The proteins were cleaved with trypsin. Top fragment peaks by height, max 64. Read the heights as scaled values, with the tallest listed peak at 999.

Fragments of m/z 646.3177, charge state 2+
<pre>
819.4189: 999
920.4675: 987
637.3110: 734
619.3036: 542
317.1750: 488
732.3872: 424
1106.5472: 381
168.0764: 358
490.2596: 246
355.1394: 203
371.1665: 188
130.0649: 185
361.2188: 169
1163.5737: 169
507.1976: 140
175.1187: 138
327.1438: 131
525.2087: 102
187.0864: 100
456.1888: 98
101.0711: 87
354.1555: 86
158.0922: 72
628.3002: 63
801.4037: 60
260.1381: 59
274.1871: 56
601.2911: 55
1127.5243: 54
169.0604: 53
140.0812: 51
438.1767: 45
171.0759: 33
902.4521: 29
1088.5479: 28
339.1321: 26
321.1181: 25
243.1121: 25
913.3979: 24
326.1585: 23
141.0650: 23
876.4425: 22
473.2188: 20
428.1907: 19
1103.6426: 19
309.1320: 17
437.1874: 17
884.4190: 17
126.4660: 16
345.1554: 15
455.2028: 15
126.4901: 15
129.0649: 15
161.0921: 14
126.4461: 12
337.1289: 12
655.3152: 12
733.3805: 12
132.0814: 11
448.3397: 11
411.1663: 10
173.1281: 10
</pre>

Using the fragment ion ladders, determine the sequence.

Precursor neutral mass is 1290.621 Da (m/z 646.3177, charge state 2+).

The y ions, taken from the C-terminus, build up from water plus a proton (19.018):
y1 175.1187: +156.1009 = R
y2 274.1871: +99.0684 = V
y3 361.2188: +87.0317 = S
y4 490.2596: +129.0408 = E
y5 619.3036: +129.0440 = E
y6 732.3872: +113.0836 = L/I
y7 819.4189: +87.0317 = S
y8 920.4675: +101.0486 = T
y9 1106.5472: +186.0797 = W
y10 1163.5737: +57.0265 = G
From the last y ion to the intact peptide (MH+): 128.05 = Q

The assignment is QGWTSLEESVR, and calculation gives its mass as 1290.620 Da. The steps do not tell L from I, so the letters chosen there are not shown by the ladders.

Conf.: 99%
Interpreted peaks: y1 (175.1187) | y2 (274.1871) | y3 (361.2188) | y4 (490.2596) | y5 (619.3036) | y6 (732.3872) | y7 (819.4189) | y8 (920.4675) | y9 (1106.5472) | y10 (1163.5737) | b4 (473.2188) | y5-18 (601.2911) | y7-18 (801.4037) | y8-18 (902.4521) | b2-18 (168.0764) | b2-17 (169.0604) | b3-18 (354.1555) | b3-17 (355.1394) | b4-18 (455.2028) | b4-17 (456.1888) | b6-18 (655.3152) | b8-18 (913.3979) | a1 (101.0711) | a2 (158.0922) | prec-18(2+) (637.3110) | int(GWT-18) (327.1438) | int(GWT) (345.1554)